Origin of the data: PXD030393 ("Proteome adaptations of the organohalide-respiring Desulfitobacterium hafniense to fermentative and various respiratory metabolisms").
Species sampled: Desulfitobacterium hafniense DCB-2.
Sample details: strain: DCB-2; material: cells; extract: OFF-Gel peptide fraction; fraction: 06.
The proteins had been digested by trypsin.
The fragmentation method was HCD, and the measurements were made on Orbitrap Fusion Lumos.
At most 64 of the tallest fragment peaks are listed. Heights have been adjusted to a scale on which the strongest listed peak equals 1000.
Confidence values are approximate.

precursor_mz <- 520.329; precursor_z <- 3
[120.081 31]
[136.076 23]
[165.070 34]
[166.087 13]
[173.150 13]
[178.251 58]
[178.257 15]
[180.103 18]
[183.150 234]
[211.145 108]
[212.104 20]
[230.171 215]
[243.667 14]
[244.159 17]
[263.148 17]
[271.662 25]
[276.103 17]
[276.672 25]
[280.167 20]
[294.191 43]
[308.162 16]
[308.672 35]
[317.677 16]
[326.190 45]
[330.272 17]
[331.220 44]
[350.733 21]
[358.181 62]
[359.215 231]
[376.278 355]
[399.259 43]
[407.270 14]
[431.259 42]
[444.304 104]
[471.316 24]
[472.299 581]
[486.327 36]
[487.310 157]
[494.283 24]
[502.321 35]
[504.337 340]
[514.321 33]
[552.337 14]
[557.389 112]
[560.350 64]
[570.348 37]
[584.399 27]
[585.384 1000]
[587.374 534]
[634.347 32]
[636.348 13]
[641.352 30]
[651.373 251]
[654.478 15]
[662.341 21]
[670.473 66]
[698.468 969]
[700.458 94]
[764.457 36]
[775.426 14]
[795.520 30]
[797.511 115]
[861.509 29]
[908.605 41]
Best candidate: [+229.1629]-EIILPIM[+15.9949]QK[+229.1629] 99%
Formula: C66[13C]8H129N13[15N]2O18S
Calculated mass: 1557.9570 Da
Matched intensity: 89%
Backbone bonds with an ion: 8 of 8
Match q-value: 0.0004
Organism: Desulfitobacterium hafniense
Measured neutral mass: 1557.965 Da
Fragment ions:
| m/z | ion |
|---|---|
| 585.384 | b3 |
| 698.468 | b4 |
| 472.299 | b2 |
| 587.374 | y3-64 |
| 376.278 | y1 |
| 504.337 | y2 |
| 651.373 | y3 |
| 183.150 | int LP-28 |
| 359.215 | b1 |
| 230.171 | intact tag |
| 487.310 | y2-17 |
| 797.511 | y5-64 |
| 557.389 | a3 |
| 211.145 | int LP |
| 444.304 | a2 |
| 700.458 | y4-64 |
| 670.473 | a4 |
| 358.181 | int PIM[+15.9949] |
| 326.190 | y3^2+ |
| 331.220 | a1 |
| 294.191 | y3-64^2+ |
| 399.259 | y5-64^2+ |
| 431.259 | y5^2+ |
| 908.605 | b6 |
| 764.457 | y4 |
| 486.327 | y2-18 |
| 514.321 | parent-18^3+ |
| 634.347 | y3-17 |
| 795.520 | b5 |
| 861.509 | y5 |
| 276.103 | int M[+15.9949]Q |
| 244.159 | y2-17^2+ |
| 317.677 | y3-17^2+ |